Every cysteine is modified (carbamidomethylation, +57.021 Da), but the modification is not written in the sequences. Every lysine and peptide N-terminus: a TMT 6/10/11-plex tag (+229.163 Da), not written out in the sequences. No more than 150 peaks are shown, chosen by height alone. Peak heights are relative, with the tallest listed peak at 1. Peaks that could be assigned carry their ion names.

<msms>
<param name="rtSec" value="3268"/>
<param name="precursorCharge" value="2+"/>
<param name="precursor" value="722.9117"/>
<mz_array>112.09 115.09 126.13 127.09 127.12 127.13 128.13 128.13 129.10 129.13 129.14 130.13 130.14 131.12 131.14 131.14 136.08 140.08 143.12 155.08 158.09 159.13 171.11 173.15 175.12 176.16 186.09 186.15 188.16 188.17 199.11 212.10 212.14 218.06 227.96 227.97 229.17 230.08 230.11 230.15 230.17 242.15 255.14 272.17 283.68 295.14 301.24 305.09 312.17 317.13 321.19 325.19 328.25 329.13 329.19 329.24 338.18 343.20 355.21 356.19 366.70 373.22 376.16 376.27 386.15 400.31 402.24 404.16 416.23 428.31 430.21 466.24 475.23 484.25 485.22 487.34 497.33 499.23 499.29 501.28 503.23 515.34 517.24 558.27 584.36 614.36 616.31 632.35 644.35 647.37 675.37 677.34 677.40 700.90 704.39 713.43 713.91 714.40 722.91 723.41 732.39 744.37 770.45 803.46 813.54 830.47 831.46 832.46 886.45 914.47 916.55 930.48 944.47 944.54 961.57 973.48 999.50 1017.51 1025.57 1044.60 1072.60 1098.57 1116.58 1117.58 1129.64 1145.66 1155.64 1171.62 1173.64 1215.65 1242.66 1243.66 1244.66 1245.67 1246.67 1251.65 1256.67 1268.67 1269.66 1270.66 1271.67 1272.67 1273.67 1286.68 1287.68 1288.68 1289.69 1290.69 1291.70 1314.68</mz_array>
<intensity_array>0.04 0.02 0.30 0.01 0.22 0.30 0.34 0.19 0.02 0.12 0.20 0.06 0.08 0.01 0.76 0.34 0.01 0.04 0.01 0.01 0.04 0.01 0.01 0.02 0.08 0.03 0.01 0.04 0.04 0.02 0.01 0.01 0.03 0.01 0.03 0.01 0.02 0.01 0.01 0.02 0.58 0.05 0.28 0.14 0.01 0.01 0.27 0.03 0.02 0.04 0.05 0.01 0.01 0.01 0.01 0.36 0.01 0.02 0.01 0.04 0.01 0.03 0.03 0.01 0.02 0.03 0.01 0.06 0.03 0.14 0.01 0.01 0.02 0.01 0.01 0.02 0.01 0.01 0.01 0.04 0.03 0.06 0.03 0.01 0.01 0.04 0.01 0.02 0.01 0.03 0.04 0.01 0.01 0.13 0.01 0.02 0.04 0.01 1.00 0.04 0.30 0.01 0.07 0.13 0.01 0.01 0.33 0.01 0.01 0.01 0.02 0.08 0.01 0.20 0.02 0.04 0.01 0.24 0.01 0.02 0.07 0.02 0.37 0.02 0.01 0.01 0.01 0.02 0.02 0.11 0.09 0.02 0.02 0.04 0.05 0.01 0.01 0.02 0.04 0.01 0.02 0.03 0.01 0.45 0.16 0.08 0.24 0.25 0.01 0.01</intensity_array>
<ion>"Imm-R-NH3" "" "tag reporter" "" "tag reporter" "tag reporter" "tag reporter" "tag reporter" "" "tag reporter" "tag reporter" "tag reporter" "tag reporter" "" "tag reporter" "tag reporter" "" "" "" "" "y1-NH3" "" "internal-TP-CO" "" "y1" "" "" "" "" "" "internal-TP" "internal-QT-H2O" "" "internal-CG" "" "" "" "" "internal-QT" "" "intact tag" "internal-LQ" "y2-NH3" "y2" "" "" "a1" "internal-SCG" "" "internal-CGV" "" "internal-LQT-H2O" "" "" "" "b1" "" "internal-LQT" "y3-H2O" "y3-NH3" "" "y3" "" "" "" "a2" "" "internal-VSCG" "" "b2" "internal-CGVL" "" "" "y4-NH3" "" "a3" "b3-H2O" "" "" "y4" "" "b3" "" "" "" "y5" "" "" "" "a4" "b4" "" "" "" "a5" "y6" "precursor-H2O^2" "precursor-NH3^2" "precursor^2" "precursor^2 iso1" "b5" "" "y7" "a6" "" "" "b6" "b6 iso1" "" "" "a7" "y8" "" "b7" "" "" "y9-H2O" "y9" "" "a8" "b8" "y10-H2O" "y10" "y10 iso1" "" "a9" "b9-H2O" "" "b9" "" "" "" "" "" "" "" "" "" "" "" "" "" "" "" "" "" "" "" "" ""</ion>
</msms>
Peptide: VVSCGVLQTPR
ID confidence: very high
Alternative assignments: n/a
Elemental formula: C59[13C]4H110N17[15N]O18S | Precursor error: +1.2 ppm | Matched intensity: 75% | Backbone bonds with an ion: 10 of 10 | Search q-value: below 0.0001 | Protein match: Protein mesh (mesh, Q0KHY3) | Taxon: Drosophila melanogaster | Precursor neutral mass: 1443.809 Da

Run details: The origin of the sample is Drosophila melanogaster. 18-24 h embryos lysed in NP40 buffer; anti-HA magnetic bead IP; methanol/chloroform precipitation, trypsin digestion, TMT10plex labelling, pooled; MudPIT (C18/SCX) nanoLC-MS/MS with data-dependent HCD on Orbitrap. Sample conditions: material: embryos; time: 18-24 h after egg laying; extract: anti-HA immunoprecipitation; mixed conditions: BRWD3-HA IP and Oregon-R control IP, 3 replicates each. enzyme=trypsin. Recorded with HCD fragmentation (instrument: Orbitrap Fusion).